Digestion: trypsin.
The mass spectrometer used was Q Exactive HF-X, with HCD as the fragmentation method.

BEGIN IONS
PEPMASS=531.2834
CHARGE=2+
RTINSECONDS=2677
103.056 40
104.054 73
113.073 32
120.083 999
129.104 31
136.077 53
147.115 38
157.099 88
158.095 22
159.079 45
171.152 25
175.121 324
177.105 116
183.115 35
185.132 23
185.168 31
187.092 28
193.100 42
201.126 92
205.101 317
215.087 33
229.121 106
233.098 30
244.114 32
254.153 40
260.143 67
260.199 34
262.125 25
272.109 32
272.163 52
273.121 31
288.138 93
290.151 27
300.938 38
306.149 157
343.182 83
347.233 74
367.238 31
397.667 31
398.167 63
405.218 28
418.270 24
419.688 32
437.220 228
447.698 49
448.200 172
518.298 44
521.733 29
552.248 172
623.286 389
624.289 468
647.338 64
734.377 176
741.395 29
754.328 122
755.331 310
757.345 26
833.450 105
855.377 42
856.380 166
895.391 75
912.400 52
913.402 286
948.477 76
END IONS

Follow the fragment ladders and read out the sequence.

With a charge of 2+, the precursor at m/z 531.2834 amounts to 1060.552 Da as a neutral molecule.

y ladder as read from the C-terminus, with water plus a proton (19.018) as the base:
y1 175.121: +156.103 = R
y3 405.218: +230.097 = a gap consistent with E + T, or M + V
y4 518.298: +113.080 = L/I
y5 647.338: +129.040 = E
y6 734.377: +87.039 = S
y7 833.450: +99.073 = V
y8 948.477: +115.027 = D
Last y ion to whole peptide (MH+): 113.08 = L/I

Sequence with mass gaps: LDVSEL<230.097>R. L is written for L/I.

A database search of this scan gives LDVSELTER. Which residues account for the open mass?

TE weighs 230.090, for the gap of 230.097.
The peptide's calculated mass is 1060.540 Da.

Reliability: 0.99
Annotated peaks: 175.121 y1+; 405.218 y3+; 518.298 y4+; 647.338 y5+; 734.377 y6+; 833.450 y7+; 948.477 y8+; 229.121 b2+; 158.095 y1-NH3+; 201.126 a2+
Probable second peptide in the scan: FGTMADFDR (2+, m/z 530.24): 205.101 b2+; 290.151 y2+; 306.149 b3+; 437.220 y3+; 552.248 y4+; 623.286 y5+; 754.328 y6+; 855.377 y7+; 912.400 y8+